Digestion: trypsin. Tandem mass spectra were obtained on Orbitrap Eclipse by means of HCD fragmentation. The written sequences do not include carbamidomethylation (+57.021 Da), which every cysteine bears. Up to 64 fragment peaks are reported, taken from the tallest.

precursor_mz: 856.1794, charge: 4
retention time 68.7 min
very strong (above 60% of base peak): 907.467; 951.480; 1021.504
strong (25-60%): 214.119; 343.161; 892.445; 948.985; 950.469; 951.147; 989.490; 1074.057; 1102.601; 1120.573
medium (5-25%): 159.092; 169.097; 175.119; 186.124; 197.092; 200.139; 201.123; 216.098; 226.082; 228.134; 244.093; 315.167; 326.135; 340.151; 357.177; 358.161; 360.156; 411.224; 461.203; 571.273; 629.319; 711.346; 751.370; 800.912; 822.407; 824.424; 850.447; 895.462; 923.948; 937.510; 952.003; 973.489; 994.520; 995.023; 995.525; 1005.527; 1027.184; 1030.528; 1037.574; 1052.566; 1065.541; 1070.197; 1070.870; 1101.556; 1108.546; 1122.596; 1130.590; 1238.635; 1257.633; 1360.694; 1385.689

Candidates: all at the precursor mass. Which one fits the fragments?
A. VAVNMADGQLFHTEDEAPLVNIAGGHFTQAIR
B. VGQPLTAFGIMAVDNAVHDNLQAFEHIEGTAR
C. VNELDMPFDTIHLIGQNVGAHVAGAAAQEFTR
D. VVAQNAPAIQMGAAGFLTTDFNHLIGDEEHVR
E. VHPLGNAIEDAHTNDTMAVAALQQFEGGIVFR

Answer: C (VNELDMPFDTIHLIGQNVGAHVAGAAAQEFTR). Matched b and y ions per candidate: 1 for A, 1 for B, 24 for C, 1 for D and 3 for E.

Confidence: high
Labelled peaks:
mz,ion
175.119,y1
186.124,a2
197.092,b2-NH3
214.119,b2
216.098,int NE-CO
226.082,int NE-H2O
228.134,int VGA
244.093,int NE
315.167,a3
326.135,b3-NH3
340.151,int ELD-H2O
343.161,b3
357.177,int NEL
358.161,int ELD
360.156,int LDM
461.203,int PFDT
571.273,b5
629.319,y12++
711.346,int PFDTIH
751.370,y6
822.407,y7
892.445,y18++
907.467,y26+++
948.985,y19++
950.469,y9
951.147,y27+++
951.480,y27+++ isotope
989.490,y28+++
1005.527,y20++
1021.504,y10
1027.184,y29+++
1065.541,y21-NH3++
1070.197,y30+++
1074.057,y21++
1120.573,y11
1130.590,y22++
1238.635,y24++
1257.633,y12
1360.694,y26++
1385.689,y14